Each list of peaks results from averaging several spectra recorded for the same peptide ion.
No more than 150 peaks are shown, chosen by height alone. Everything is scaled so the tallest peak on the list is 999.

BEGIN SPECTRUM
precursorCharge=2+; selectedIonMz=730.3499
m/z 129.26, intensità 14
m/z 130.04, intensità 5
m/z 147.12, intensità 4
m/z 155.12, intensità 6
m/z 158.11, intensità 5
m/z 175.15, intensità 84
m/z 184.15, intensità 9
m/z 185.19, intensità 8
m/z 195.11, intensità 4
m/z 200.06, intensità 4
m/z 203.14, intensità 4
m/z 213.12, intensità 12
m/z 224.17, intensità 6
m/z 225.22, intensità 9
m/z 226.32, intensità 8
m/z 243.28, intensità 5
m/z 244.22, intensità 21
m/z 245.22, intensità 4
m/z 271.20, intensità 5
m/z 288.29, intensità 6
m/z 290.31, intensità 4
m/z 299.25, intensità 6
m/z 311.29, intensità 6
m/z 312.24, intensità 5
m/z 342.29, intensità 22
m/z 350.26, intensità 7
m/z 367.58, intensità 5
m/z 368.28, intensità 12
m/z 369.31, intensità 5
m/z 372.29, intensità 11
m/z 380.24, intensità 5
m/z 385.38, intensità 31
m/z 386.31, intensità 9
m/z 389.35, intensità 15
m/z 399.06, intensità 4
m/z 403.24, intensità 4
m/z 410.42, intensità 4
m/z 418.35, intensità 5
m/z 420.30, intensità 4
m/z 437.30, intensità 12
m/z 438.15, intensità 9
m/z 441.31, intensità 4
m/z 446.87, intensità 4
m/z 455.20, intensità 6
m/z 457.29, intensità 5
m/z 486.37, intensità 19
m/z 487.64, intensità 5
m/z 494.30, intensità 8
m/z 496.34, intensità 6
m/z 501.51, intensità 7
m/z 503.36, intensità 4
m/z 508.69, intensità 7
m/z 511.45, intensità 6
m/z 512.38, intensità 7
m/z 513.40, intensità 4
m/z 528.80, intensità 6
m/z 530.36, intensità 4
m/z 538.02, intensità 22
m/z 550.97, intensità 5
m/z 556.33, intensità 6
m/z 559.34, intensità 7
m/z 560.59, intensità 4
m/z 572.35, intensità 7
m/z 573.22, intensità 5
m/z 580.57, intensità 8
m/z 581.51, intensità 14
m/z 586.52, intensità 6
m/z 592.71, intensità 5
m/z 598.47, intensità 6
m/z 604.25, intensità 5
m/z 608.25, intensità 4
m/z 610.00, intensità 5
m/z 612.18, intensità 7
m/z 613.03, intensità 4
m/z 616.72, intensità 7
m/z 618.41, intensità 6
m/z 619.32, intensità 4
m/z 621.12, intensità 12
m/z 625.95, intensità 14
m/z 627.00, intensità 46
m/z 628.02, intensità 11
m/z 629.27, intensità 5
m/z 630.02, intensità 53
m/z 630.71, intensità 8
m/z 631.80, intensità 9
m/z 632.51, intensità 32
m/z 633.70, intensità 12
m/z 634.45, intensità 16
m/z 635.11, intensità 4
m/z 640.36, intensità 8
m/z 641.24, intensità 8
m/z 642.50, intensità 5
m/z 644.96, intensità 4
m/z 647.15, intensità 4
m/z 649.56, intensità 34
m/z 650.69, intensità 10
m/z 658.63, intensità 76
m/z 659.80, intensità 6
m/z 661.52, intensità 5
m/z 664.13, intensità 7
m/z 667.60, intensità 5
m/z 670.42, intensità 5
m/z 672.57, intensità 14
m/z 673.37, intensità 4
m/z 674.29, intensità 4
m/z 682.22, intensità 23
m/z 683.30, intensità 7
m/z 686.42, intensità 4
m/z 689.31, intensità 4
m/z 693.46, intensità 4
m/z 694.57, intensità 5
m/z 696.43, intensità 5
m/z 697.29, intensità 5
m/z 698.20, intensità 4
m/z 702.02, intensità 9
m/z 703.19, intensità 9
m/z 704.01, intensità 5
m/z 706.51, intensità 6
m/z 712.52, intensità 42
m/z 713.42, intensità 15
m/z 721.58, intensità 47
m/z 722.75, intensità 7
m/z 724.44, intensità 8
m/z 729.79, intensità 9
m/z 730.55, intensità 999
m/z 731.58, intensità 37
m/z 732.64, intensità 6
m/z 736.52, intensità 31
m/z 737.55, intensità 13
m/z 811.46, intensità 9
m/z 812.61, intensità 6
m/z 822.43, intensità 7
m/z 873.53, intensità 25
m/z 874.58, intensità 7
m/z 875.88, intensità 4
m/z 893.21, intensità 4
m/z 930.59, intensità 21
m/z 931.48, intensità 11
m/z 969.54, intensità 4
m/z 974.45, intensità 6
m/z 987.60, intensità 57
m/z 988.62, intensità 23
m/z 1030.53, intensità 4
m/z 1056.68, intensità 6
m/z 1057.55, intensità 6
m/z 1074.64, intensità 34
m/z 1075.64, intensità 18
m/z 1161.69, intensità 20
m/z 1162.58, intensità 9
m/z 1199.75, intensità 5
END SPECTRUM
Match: GSGPSSGGHSYTPIR
Estimated confidence: 99%
PTMs: none
Bond coverage: 14 of 14
Order taken from the database: none
Annotated peaks:
- y1, 175.15
- y13++, 658.63
- y9, 987.60
- y12++, 630.02
- precursor-H2O++, 721.58
- y5, 649.56
- y10, 1074.64
- y6, 736.52
- y3, 385.38
- y7, 873.53
- y9 M+1, 988.62
- y10++, 538.02
- y8, 930.59
- y11, 1161.69
- y4, 486.37
- y11++, 581.51
- y6 M+1, 737.55
- y7++, 437.30
- y8 M+1, 931.48
- y5 M+1, 650.69
- b3-H2O, 184.15
- b10, 811.46
- b5, 386.31
- y14++, 702.02
- y11 M+1, 1162.58
- y9++, 494.30
- b9, 724.44
- y7 M+1, 874.58
- a8, 559.34
- b7-H2O, 512.38
- y10-H2O, 1056.68
- y2, 288.29
- b11, 974.45
- b6-H2O, 455.20
- b4, 299.25
- b10 M+1, 812.61
- a9, 696.43
- b7, 530.36
- y9-H2O, 969.54

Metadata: Sample: Zea mays. These are HCD spectra. The fragment scans are low resolution (about ±0.5 m/z).